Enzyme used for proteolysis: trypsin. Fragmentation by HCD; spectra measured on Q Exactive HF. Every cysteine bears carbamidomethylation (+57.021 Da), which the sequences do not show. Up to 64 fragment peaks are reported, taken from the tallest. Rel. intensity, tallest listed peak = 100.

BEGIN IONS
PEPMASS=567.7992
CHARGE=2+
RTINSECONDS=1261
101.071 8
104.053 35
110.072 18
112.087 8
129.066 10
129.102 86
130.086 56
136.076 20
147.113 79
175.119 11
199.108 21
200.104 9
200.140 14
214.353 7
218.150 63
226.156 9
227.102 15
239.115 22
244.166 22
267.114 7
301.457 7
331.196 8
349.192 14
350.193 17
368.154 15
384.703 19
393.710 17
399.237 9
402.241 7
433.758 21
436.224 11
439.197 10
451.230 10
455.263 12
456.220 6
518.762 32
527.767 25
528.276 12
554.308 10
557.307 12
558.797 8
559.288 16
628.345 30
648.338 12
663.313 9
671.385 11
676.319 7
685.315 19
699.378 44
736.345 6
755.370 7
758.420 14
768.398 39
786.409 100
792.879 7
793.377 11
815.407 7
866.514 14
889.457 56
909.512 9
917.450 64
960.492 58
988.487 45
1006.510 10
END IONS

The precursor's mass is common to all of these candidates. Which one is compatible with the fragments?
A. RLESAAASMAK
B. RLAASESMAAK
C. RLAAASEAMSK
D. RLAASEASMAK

Answer: A
Matches among the b and y ions: 13 for A, 5 for B, 6 for C and 11 for D.

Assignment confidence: near certain
Peak identities: 104.053 [imm. M]; 112.087 [imm. R-NH3]; 129.102 [y1-H2O]; 130.086 [y1-NH3]; 147.113 [y1]; 200.140 [y2-H2O]; 218.150 [y2]; 349.192 [y3]; 350.193 [b7 2+]; 384.703 [b8-H2O 2+]; 393.710 [b8 2+]; 399.237 [b3]; 436.224 [y4]; 557.307 [b5]; 558.797 [parent-H2O 2+]; 559.288 [parent-NH3 2+]; 628.345 [b6]; 671.385 [a7]; 699.378 [b7]; 758.420 [a8]; 768.398 [b8-H2O]; 786.409 [b8]; 889.457 [a9]; 917.450 [b9]; 960.492 [y10-H2O]; 988.487 [b10]